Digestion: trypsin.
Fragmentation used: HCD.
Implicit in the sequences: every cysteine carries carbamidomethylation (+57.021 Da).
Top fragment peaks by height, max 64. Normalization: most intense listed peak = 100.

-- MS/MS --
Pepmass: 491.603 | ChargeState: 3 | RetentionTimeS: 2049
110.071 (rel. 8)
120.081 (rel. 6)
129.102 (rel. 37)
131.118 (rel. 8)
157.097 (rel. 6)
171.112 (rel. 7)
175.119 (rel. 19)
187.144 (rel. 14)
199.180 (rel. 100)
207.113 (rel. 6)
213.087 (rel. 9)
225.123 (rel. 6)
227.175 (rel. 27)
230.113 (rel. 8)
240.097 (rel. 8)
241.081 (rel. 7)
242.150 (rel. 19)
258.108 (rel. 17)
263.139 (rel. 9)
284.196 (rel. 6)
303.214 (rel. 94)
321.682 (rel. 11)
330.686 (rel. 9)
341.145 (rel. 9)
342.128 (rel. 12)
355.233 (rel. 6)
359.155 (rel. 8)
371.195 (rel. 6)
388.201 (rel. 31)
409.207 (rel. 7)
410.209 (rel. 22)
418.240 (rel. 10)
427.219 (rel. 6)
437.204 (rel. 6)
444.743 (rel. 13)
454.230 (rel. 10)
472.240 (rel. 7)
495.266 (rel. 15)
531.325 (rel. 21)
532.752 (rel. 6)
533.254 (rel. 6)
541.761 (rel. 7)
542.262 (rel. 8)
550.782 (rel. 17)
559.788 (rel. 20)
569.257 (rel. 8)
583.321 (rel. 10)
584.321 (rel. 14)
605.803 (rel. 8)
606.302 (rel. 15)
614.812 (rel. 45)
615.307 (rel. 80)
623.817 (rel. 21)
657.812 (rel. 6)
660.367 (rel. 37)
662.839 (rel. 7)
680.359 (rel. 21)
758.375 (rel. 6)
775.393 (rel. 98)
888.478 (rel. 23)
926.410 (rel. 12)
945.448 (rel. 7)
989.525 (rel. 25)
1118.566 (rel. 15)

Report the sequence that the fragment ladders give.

A neutral mass of 1471.787 Da follows from the precursor at m/z 491.603 with charge 3+.

y ladder as read from the C-terminus, with water plus a proton (19.018) as the base:
y1 175.119: +156.101 = R
y2 303.214: +128.095 = K
y3 418.240: +115.026 = D
y4 531.325: +113.085 = L/I
y5 660.367: +129.042 = E
y6 775.393: +115.026 = perhaps D
y7 888.478: +113.085 = L/I
y8 989.525: +101.047 = T
y9 1118.566: +129.041 = E
Delta (MH+ - last y): 354.23 = a stretch of undetermined residues

Reading the b ions from the N-terminus, with a proton (1.007) as the start:
b2 227.175: +226.168 = perhaps L/I + L/I
b3 355.233: +128.058 = Q

These singly charged ions give only part of the sequence: [226.168 Da]QETL[115.026 Da]ELDKR. Mass does not tell L from I, so L stands for either.

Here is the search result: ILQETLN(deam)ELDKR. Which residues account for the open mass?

226.168 Da is IL, whose residues add up to 226.168.
115.026 Da is N(deam), whose residues add up to 115.027.
The peptide's calculated mass is 1471.788 Da.

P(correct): 0.99
Fragment ions: 175.119 y(1) | 199.180 a(2) | 227.175 b(2) | 230.113 internal QE-CO | 240.097 internal QE-H2O | 242.150 internal LQ | 258.108 internal QE | 303.214 y(2) | 321.682 y(5)-H2O++ | 330.686 y(5)++ | 341.145 internal QET-H2O | 355.233 b(3) | 359.155 internal QET | 371.195 internal LQE | 388.201 y(6)++ | 418.240 y(3) | 444.743 y(7)++ | 472.240 internal LQET | 495.266 y(8)++ | 531.325 y(4) | 550.782 y(9)-H2O++ | 559.788 y(9)++ | 614.812 y(10)-H2O++ | 615.307 y(10)-NH3++ | 623.817 y(10)++ | 660.367 y(5) | 680.359 y(11)++ | 775.393 y(6) | 888.478 y(7) | 989.525 y(8) | 1118.566 y(9)